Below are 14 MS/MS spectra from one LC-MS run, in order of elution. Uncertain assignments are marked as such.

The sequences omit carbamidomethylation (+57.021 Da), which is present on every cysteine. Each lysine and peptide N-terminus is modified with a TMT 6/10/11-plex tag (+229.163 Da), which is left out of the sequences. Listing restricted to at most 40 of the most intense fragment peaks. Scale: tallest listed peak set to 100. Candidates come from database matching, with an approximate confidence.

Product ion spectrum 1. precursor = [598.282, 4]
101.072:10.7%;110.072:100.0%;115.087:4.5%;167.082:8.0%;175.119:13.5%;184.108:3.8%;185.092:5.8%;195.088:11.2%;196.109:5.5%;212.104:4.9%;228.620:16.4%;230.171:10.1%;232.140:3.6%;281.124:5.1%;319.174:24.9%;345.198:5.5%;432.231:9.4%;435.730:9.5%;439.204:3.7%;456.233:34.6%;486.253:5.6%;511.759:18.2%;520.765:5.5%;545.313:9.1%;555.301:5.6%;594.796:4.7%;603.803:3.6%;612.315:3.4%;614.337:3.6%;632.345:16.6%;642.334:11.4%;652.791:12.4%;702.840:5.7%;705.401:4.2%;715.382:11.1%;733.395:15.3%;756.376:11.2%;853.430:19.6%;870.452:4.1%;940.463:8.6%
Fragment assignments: 110.072 imm(H); 456.233 y4; 319.174 y3; 853.430 y8; 632.345 b4; 228.620 y4^2; 733.395 b5; 175.119 y1; 652.791 b10-H2O^2; 642.334 y6; 756.376 y7; 195.088 int(HG); 715.382 b5-H2O; 101.072 imm(Q); 230.171 whole tag; 435.730 b6^2; 432.231 b2; 545.313 b3; 940.463 y9; 167.082 int(PS-H2O); 185.092 int(PS); 486.253 b7^2; 555.301 y5; 520.765 b8-H3PO4^2; 345.198 b1; 212.104 int(PN); 705.401 a5; 870.452 b6; 184.108 int(PN-CO); 439.204 y4-NH3; 614.337 b4-H2O
Peptide matches: {"DSLSTHTS[+79.9663]PSQSPNSVHGSR": "90%"}
Molecular formula: C91[13C]4H154N30[15N]O39P
From protein: Rabenosyn-5 (Rbsn, Q80Y56)
Measured neutral mass: 2389.099 Da

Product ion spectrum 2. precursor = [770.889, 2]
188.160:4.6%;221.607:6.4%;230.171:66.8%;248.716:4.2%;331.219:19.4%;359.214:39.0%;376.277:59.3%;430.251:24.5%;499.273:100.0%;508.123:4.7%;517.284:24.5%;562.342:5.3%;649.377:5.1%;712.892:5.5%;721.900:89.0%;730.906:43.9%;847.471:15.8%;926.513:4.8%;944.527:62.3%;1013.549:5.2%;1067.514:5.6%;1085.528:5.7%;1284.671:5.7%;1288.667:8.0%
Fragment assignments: 499.273 b3-H3PO4; 721.900 prec-H3PO4^2; 230.171 whole tag; 944.527 y7; 376.277 y1; 359.214 b1; 430.251 b2; 331.219 a1; 847.471 y6; 562.342 y3; 1013.549 y8-H3PO4; 649.377 y4; 926.513 y7-H2O
Peptide matches: {"EAS[+79.9663]PPTSADK": "98%"}
Molecular formula: C57[13C]8H108N13[15N]2O25P
From protein: Microtubule-associated protein 2 (Map2, P20357)
Measured neutral mass: 1539.763 Da

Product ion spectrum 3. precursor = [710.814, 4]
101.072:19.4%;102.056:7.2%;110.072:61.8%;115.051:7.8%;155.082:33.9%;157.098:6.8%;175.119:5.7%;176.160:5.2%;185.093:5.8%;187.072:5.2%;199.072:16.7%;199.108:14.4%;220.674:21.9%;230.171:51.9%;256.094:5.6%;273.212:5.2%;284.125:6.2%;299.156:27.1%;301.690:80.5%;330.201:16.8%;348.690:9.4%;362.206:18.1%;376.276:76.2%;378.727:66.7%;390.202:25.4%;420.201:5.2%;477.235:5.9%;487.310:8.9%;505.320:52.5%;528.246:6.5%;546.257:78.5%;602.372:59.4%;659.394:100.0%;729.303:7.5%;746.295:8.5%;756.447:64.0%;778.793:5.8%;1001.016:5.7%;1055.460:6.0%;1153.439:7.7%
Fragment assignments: 659.394 y4; 301.690 y3^2; 546.257 b3-H3PO4; 376.276 y1; 378.727 y5^2; 756.447 y5; 110.072 imm(H); 602.372 y3; 505.320 y2; 230.171 whole tag; 155.082 int(PG); 390.202 b1; 101.072 imm(Q); 362.206 a1; 330.201 y4^2; 487.310 y2-H2O; 115.051 int(GG); 1153.439 b8-CH4SO; 729.303 b11-H3PO4^2; 102.056 imm(E); 157.098 int(SP-CO); 284.125 int(GPE); 477.235 b2; 185.093 int(SP); 187.072 int(EG)
Peptide matches: {"CSS[+79.9663]PVDM[+15.9949]DHSNAEGGQSPGPEK": "85%"}
Molecular formula: C106[13C]8H181N30[15N]2O46PS2
From protein: Serine/threonine-protein phosphatase 6 regulatory subunit 2 (Ppp6r2, Q8R3Q2)
Measured neutral mass: 2839.227 Da

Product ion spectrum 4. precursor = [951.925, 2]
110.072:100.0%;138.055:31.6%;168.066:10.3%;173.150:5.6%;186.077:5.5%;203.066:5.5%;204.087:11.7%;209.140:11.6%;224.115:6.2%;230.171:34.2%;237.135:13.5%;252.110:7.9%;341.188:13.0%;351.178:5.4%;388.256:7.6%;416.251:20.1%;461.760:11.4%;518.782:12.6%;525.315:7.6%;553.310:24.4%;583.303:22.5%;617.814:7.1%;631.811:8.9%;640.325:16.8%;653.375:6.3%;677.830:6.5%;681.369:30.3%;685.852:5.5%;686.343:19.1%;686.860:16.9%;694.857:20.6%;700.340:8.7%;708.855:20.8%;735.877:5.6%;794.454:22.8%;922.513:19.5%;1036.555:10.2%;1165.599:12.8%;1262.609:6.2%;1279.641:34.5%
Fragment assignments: 110.072 imm(H); 1279.641 b8; 230.171 whole tag; 681.369 b3; 553.310 b2; 794.454 b4; 583.303 b7^2; 708.855 b9^2; 416.251 b1; 922.513 b5; 640.325 b8^2; 237.135 int(HV); 1165.599 b7; 518.782 b6^2; 209.140 int(HV-CO); 1036.555 b6; 631.811 b8-NH3^2; 700.340 b9-NH3^2; 252.110 int(NH); 388.256 a1; 525.315 a2; 653.375 a3; 1262.609 b8-NH3; 224.115 int(NH-CO); 203.066 y2-H3PO4; 351.178 int(NHV)
Peptide matches: {"WHQLQNENHVSS[+79.9663]D": "60%", "WHQLQNENHVS[+79.9663]SD": "40%"}
From protein: Rabphilin-3A (Rph3a, P47708)
Measured neutral mass: 1901.835 Da

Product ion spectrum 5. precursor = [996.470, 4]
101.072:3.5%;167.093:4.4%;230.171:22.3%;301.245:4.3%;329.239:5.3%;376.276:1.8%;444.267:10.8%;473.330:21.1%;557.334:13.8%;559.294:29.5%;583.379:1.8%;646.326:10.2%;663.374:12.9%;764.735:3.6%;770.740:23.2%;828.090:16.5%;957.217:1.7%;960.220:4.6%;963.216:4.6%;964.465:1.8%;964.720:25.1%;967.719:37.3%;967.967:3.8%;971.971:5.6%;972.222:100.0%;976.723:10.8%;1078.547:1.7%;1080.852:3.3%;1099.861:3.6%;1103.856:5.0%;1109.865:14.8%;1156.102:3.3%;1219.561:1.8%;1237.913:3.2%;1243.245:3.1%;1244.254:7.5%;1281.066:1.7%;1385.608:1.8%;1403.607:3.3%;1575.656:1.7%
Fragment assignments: 559.294 b3; 770.740 y17^3; 230.171 whole tag; 473.330 y2; 828.090 y19^3; 557.334 y7^2; 663.374 y9^2; 444.267 b2; 646.326 b4; 971.971 prec-H3PO4^4; 329.239 b1; 301.245 a1; 101.072 imm(Q); 1403.607 b13-H3PO4; 376.276 y1; 1219.561 b11; 583.379 y3-H2O; 1575.656 b15-H3PO4
Peptide matches: {"VDDSPSTSGGSS[+79.9663]DGDQRESVQQEPDREQVQPK": "40%", "VDDSPSTSGGSSDGDQRES[+79.9663]VQQEPDREQVQPK": "15%", "VDDSPS[+79.9663]TSGGSSDGDQRESVQQEPDREQVQPK": "15%", "VDDSPSTS[+79.9663]GGSSDGDQRESVQQEPDREQVQPK": "10%"}
Measured neutral mass: 3981.851 Da

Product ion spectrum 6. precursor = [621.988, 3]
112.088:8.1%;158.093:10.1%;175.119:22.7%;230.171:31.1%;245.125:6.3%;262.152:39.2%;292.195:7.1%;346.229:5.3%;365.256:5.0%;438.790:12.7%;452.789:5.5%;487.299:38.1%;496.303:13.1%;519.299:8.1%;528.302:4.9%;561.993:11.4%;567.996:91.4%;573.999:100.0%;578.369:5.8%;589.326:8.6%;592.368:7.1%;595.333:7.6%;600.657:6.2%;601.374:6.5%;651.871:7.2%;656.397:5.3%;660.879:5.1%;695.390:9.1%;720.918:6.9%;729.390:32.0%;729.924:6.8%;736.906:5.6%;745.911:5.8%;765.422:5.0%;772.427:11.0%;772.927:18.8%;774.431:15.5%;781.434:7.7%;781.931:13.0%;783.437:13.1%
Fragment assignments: 262.152 y2; 729.390 y6; 230.171 whole tag; 175.119 y1; 158.093 y1-NH3; 695.390 y10-H3PO4^2; 589.326 prec-H3PO4^3; 112.088 imm(R-NH3); 519.299 b5-H3PO4^2; 651.871 y9-H3PO4^2; 592.368 int(SKF); 245.125 y2-NH3; 600.657 prec-CH4SO^3
Peptide matches: {"M[+15.9949]SKFS[+79.9663]PIQESR": "85%", "M[+15.9949]S[+79.9663]KFSPIQESR": "15%"}
Molecular formula: C72[13C]8H133N18[15N]2O26PS
From protein: Protein piccolo (Pclo, Q9QYX7)
Measured neutral mass: 1862.942 Da

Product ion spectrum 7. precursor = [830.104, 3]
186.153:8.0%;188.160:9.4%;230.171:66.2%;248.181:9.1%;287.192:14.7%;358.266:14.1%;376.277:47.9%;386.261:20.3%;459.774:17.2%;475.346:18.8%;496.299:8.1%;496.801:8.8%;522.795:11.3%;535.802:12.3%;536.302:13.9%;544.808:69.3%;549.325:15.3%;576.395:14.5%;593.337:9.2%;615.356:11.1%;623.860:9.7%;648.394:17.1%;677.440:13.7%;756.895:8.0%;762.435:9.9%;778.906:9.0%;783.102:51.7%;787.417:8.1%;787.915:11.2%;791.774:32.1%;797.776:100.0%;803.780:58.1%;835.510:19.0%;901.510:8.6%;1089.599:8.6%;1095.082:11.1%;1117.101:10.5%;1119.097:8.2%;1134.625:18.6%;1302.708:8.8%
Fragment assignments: 544.808 b8-H3PO4^2; 230.171 whole tag; 376.277 y1; 386.261 b2; 835.510 y6; 475.346 y2; 1134.625 y9; 459.774 b6^2; 648.394 b4; 549.325 b3; 287.192 b1; 576.395 y3; 358.266 a2; 677.440 y4; 762.435 b5; 593.337 b9-H3PO4^2; 1302.708 y11; 901.510 b6-NH3
Peptide matches: {"GVYVNRTS[+79.9663]PAPSDSATTVK": "90%", "GVYVNRT[+79.9663]SPAPSDSATTVK": "5%"}
Molecular formula: C99[13C]8H177N26[15N]2O37P
From protein: Cytospin-B (Specc1, Q5SXY1)
Measured neutral mass: 2487.290 Da

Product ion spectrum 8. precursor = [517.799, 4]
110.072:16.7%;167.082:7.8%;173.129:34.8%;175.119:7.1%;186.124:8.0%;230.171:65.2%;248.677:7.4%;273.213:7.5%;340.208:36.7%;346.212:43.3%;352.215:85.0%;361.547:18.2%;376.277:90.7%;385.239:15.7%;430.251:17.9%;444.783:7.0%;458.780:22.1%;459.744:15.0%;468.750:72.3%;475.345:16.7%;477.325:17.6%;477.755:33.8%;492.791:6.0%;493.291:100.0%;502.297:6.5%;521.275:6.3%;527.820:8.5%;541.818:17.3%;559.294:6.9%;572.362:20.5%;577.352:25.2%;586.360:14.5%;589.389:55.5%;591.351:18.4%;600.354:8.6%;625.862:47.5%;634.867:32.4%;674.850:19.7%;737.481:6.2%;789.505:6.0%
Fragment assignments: 493.291 b5-H3PO4^2; 376.277 y1; 230.171 whole tag; 589.389 y3; 634.867 b8-H3PO4^2; 458.780 b4^2; 572.362 y3-NH3; 674.850 b8-H2O^2; 591.351 b7-H3PO4^2; 430.251 b2; 541.818 b6-H3PO4^2; 475.345 y2; 273.213 a1; 559.294 b3; 789.505 y5
Peptide matches: {"AEEKS[+79.9663]PVSINVK": "99%"}
Molecular formula: C80[13C]12H158N18[15N]3O29P
From protein: Cyclin-L1 (Ccnl1, Q52KE7)
Measured neutral mass: 2067.167 Da

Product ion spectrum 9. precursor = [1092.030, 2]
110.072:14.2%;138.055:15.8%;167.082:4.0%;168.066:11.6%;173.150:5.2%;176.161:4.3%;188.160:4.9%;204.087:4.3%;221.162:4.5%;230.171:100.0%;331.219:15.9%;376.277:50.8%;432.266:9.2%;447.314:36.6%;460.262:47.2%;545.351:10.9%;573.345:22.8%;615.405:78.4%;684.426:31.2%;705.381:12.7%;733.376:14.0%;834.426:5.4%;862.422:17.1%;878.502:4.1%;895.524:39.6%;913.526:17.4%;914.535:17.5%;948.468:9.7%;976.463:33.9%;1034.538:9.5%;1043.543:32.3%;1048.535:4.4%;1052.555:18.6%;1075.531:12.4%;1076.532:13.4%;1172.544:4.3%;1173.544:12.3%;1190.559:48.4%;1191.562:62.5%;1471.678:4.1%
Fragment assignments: 230.171 whole tag; 615.405 y4; 1191.562 b8+i; 376.277 y1; 1190.559 b8; 460.262 b2; 895.524 y7-H3PO4; 447.314 y2; 976.463 b6; 684.426 y5-H3PO4; 573.345 b3; 862.422 b5; 331.219 b1; 733.376 b4; 1076.532 b7+i; 705.381 a4; 1075.531 b7; 545.351 a3; 948.468 a6; 432.266 a2; 834.426 a5; 1172.544 b8-H2O
Peptide matches: {"TELCENVDPNS[+79.9663]PAAK": "99%"}
Molecular formula: C83[13C]8H150N21[15N]2O34PS
From protein: Metabotropic glutamate receptor 7 (Grm7, Q68ED2)
Measured neutral mass: 2182.045 Da

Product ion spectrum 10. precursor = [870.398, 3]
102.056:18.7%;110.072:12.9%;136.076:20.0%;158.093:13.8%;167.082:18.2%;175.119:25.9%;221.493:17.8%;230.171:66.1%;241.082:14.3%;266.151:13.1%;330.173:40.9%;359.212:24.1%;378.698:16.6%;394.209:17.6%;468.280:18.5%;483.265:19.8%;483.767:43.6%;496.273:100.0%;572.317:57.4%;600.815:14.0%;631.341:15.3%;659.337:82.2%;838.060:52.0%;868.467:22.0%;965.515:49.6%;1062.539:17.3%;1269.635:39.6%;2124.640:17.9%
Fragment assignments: 496.273 b2; 659.337 b3; 230.171 whole tag; 572.317 y6; 965.515 y10; 330.173 b3^2; 175.119 y1; 359.212 b1; 868.467 y9; 136.076 imm(Y); 483.265 y10^2; 102.056 imm(E); 468.280 a2; 394.209 int(PPAQ); 378.698 b4^2; 631.341 a3; 158.093 y1-NH3; 266.151 int(PPA); 110.072 imm(H)
Peptide matches: {"EHYPVSS[+79.9663]PSSPS[+79.9663]PPAQPGGVSR": "35%", "EHYPVSSPSS[+79.9663]PS[+79.9663]PPAQPGGVSR": "15%", "EHYPVSS[+79.9663]PSS[+79.9663]PSPPAQPGGVSR": "10%", "EHYPVS[+79.9663]SPSSPS[+79.9663]PPAQPGGVSR": "5%"}
Measured neutral mass: 2608.172 Da

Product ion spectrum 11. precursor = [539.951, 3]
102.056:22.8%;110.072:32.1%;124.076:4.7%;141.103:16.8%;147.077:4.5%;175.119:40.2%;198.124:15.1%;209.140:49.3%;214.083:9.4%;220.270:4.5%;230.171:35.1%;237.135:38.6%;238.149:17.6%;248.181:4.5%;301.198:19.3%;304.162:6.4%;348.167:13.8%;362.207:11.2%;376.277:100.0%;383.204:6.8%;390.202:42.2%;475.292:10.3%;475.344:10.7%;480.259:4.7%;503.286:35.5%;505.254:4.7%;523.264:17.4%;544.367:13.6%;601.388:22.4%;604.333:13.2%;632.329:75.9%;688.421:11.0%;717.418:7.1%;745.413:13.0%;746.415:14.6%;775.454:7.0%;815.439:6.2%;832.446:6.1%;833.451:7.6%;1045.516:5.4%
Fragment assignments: 376.277 y1; 632.329 b3; 390.202 b1; 503.286 b2; 230.171 whole tag; 102.056 imm(E); 601.388 y4-H3PO4; 301.198 y4-H3PO4^2; 544.367 y3-H3PO4; 604.333 a3; 745.413 b4; 362.207 a1; 688.421 y5-H3PO4; 475.344 y2; 475.292 a2; 717.418 a4; 775.454 y6-H3PO4; 832.446 b5; 1045.516 b8-H3PO4
Peptide matches: {"CIELSSGS[+79.9663]VK": "98%"}
Molecular formula: C60[13C]8H119N14[15N]2O24PS
From protein: Sodium/potassium-transporting ATPase subunit alpha-3 (Atp1a3, Q6PIC6)
Measured neutral mass: 1616.831 Da

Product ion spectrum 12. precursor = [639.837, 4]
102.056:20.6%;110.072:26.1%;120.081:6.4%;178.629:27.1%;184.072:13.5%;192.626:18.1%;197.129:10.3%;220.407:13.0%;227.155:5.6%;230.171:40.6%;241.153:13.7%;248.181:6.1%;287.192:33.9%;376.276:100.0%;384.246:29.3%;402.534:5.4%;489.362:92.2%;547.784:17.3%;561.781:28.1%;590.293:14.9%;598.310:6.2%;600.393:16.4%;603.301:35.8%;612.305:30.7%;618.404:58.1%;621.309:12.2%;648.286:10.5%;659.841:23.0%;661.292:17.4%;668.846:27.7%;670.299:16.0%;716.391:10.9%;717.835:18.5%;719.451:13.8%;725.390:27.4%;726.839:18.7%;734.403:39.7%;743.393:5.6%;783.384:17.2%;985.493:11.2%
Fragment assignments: 376.276 y1; 489.362 y2; 618.404 y3; 230.171 whole tag; 734.403 b6-H3PO4; 287.192 b1; 384.246 b2; 110.072 imm(H); 102.056 imm(E); 726.839 b12^2; 717.835 b12-H2O^2; 661.292 b11-H2O^2; 783.384 b13^2; 600.393 y3-H2O; 670.299 b11^2; 719.451 y4; 621.309 b11-H3PO4^2; 985.493 b18-H3PO4^2
Peptide matches: {"GPPPSS[+79.9663]PGDHTLLANSTELK": "75%", "GPPPS[+79.9663]SPGDHTLLANSTELK": "25%"}
From protein: Calmin (Clmn, Q8C5W0)
Measured neutral mass: 2555.319 Da

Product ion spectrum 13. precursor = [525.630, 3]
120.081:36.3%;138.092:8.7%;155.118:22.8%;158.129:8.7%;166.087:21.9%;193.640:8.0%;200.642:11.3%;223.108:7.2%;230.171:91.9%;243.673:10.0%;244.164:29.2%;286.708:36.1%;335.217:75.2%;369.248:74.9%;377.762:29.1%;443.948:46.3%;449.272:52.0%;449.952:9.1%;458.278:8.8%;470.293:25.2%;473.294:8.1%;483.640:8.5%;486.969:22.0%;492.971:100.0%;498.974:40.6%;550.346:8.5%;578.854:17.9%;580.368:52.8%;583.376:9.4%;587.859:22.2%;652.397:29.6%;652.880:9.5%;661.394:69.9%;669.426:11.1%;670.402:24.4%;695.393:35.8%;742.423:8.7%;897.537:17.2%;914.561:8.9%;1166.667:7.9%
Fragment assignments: 492.971 prec-H3PO4^3; 230.171 whole tag; 335.217 b4-H3PO4^2; 580.368 y3; 449.272 b6-H3PO4^2; 120.081 imm(F); 695.393 y4; 244.164 b2^2; 470.293 b2-NH3; 166.087 y1; 897.537 b6-H3PO4; 669.426 b4-H3PO4; 583.376 b3-NH3; 473.294 int(DK); 193.640 b1^2; 223.108 y2
Peptide matches: {"RTLS[+79.9663]IDKGF": "99%"}
Molecular formula: C62[13C]8H118N15[15N]2O21P
From protein: ATP-dependent 6-phosphofructokinase, liver type (Pfkl, P12382)
Measured neutral mass: 1573.868 Da

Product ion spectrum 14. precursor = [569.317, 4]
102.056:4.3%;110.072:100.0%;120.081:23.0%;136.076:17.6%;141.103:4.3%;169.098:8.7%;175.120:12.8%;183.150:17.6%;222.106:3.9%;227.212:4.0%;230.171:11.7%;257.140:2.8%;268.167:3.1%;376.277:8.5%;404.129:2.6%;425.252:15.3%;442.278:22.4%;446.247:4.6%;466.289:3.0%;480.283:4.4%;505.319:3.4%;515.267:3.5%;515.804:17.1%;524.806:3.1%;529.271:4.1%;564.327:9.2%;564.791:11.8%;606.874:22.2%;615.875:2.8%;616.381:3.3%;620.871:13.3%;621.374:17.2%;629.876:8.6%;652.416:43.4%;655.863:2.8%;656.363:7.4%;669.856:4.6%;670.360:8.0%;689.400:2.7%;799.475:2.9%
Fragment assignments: 110.072 imm(H); 652.416 y6; 120.081 imm(F); 442.278 y4; 621.374 b8-H3PO4^2+i; 515.804 b6-H3PO4^2; 425.252 y4-NH3; 620.871 b8-H3PO4^2; 175.120 y1; 564.791 b6^2; 230.171 whole tag; 564.327 b7-H3PO4^2; 169.098 int(AP); 446.247 b2; 669.856 b8^2; 480.283 b5-H3PO4^2; 141.103 int(AP-CO); 529.271 b5^2; 515.267 b3-H3PO4; 268.167 int(PAV); 689.400 b9-H3PO4^2
Peptide matches: {"TDS[+79.9663]SKAPLHFPIPAVR": "80%", "TDSS[+79.9663]KAPLHFPIPAVR": "15%"}
From protein: Autophagy-related protein 2 homolog B (Atg2b, Q80XK6)
Measured neutral mass: 2273.239 Da

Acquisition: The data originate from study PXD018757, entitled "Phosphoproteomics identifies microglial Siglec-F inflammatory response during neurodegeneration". Source species: Mus musculus. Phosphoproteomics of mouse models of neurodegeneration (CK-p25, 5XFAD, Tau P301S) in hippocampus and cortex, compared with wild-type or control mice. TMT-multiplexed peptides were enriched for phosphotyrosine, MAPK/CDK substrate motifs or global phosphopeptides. Conditions of this sample: method: TMT labelled, phosphopeptide enrichment, LC-MS/MS. Peptides were produced with trypsin as the protease. Ions fragmented via HCD.